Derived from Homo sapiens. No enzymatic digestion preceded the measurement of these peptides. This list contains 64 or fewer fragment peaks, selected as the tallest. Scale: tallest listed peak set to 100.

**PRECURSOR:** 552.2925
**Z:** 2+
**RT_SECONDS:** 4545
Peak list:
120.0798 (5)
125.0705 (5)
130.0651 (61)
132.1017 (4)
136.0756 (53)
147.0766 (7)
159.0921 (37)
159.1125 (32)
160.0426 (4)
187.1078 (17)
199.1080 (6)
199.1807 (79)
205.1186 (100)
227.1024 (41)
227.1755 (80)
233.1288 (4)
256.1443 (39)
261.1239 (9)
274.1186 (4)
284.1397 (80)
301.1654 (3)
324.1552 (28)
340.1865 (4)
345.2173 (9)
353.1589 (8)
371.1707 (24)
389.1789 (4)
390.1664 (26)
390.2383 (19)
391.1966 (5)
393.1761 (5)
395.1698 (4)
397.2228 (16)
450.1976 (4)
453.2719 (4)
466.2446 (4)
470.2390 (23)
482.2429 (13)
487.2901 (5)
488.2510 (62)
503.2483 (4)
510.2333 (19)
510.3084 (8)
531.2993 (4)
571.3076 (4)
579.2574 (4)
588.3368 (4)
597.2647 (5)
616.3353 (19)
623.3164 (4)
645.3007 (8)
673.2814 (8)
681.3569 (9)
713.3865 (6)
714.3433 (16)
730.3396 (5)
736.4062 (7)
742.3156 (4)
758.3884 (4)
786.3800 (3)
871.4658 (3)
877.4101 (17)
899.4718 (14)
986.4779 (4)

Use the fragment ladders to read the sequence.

The precursor at m/z 552.2925, charge 2+, has a neutral mass of 1102.570 Da.

y ions: C-terminus first, starting mass water plus a proton (19.018):
y2 205.1186: +186.1008 = possibly S + V
y3 391.1966: +186.0780 = W
y4 488.2510: +97.0544 = P
y6 714.3433: +226.0923 = possibly E + P
y7 877.4101: +163.0668 = Y
Between the last y ion and the whole peptide (MH+): 226.17 = possibly L/I + L/I

The b ladder begins at 1.007 (a proton) and is read from the N-terminus:
b2 227.1755: +226.1682 = possibly L/I + L/I
b3 390.2383: +163.0628 = Y
b4 487.2901: +97.0518 = P
b5 616.3353: +129.0452 = E
b6 713.3865: +97.0512 = P
b7 899.4718: +186.0853 = W
Difference between MH+ less water and the last b ion: 186.10 = possibly W, or S + V

These singly charged ions give only part of the sequence: <226.1682>YPEPW<186.1008>.

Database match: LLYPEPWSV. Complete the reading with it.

Gap 226.1682 -> LL (226.168)
Gap 186.1008 -> SV (186.100)
Its calculated mass is 1102.570 Da, and the precursor gives 1102.570.

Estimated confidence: 99%
Annotated peaks: y2 (205.1186); PW internal (284.1397); b2 (227.1755); a2 (199.1807); y4 (488.2510); imm Y (136.0756); PE internal (227.1024); PW-CO internal (256.1443); imm W (159.0921); PEP internal (324.1552); YPE internal (390.1664); PWS internal (371.1707); y4-H2O (470.2390); PEPW internal (510.2333); b5 (616.3353); b3 (390.2383); y2-H2O (187.1078); y7 (877.4101); y6 (714.3433); b7 (899.4718); YP internal (261.1239); PWS-H2O internal (353.1589); PE-CO internal (199.1080); b6 (713.3865); PEPWS internal (597.2647); y3 (391.1966); b4 (487.2901); LYPE internal (503.2483); YP-CO internal (233.1288); a5 (588.3368); WS internal (274.1186); a7 (871.4658)